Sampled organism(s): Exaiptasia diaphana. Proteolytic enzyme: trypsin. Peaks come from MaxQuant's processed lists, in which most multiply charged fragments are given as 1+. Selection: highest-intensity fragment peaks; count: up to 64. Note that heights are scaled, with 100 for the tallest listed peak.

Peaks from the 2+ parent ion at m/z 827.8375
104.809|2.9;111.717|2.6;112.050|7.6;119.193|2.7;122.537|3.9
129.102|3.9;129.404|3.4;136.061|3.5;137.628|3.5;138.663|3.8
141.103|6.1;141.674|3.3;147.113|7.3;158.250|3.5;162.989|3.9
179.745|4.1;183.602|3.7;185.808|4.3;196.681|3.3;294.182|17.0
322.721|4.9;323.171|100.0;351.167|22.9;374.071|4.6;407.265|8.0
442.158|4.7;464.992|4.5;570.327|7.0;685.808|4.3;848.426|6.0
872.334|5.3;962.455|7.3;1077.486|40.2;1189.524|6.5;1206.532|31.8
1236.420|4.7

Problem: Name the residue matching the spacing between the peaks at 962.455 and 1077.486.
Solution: The residue matching the gap of 115.031 is aspartate (D), residue mass 115.027.

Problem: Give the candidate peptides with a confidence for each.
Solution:
#1 [Gln->pyro-Glu]-QAS[Phospho]VEDNYDYLFK (0.99)

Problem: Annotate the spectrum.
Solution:
  147.113 y1
  294.182 y2
  407.265 y3
  570.327 y4
  848.426 y6
  962.455 y7
  1077.486 y8
  1206.532 y9
  129.102 y1-H2O
  351.167 b4-H3PO4
  872.334 b8-H3PO4
  442.158 int. YDY